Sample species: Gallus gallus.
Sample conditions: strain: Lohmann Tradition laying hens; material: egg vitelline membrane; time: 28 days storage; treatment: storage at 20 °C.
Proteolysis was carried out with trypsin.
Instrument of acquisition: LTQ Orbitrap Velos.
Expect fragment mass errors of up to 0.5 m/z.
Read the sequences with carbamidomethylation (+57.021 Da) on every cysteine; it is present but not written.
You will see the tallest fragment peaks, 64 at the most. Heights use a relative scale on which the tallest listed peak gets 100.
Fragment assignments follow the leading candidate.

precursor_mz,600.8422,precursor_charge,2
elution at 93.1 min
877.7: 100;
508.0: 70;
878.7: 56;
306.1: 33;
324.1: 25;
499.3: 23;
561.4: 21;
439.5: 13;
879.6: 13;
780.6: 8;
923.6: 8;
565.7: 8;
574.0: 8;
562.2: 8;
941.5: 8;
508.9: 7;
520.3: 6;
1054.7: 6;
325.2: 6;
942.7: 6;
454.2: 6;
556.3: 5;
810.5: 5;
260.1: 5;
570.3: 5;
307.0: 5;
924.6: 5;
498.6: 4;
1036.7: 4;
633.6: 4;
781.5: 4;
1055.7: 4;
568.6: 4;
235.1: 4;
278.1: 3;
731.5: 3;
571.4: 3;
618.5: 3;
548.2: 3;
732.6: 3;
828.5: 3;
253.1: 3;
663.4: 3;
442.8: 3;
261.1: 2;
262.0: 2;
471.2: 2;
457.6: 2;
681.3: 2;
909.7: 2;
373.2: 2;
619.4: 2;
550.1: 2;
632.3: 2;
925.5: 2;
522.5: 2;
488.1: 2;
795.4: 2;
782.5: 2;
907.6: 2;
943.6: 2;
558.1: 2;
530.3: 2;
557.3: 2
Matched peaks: [(520.3, "y4"), (633.6, "y5 +L"), (780.6, "y6 +F"), (877.7, "y7 +P"), (439.5, "y7^2+"), (508.0, "y8^2+ +H"), (324.1, "b3 +ADH"), (681.3, "b6 +PFL"), (828.5, "b7 +F"), (941.5, "b8 +L"), (1054.7, "b9 +I"), (306.1, "b3-H2O"), (663.4, "b6-H2O"), (810.5, "b7-H2O"), (923.6, "b8-H2O"), (1036.7, "b9-H2O"), (781.5, "y6 isotope"), (878.7, "y7 isotope"), (924.6, "b8-H2O isotope"), (1055.7, "b9 isotope")]
Best match: ADHPFLFLIK
ID confidence: 99%
Share of listed intensity explained: 65%
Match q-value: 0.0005